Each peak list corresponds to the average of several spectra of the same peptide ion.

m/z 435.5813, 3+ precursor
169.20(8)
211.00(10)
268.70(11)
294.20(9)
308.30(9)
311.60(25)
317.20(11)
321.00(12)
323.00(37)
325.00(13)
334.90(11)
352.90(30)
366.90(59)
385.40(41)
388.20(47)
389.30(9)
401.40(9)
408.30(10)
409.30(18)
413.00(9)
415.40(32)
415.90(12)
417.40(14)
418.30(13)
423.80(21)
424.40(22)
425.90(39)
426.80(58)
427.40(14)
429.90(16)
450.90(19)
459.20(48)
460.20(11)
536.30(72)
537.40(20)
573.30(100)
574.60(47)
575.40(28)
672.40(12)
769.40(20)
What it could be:
1) RHGGKPVNAGVGR: confident, 99%
Modified residues: none | Calculated monoisotopic mass: 1303.7221 Da | Order taken from the database: G10-R13
Fragment assignments:
y6: 573.30
b5: 536.30
b7^2: 366.90
y5: 459.20
y4: 388.20
y12^2: 574.60
y8^2: 385.40
b8^2: 423.80
y8: 769.40
prec-H2O^3: 429.90
y7: 672.40
b6^2: 317.20
y5+i: 460.20
b5^2: 268.70
b4: 408.30
b2: 294.20
b6-H2O^2: 308.30
y4+i: 389.30

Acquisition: The sample was obtained from Rattus norvegicus. The spectra were recorded with CID fragmentation. MS2 resolution: low (0.5 m/z tolerance).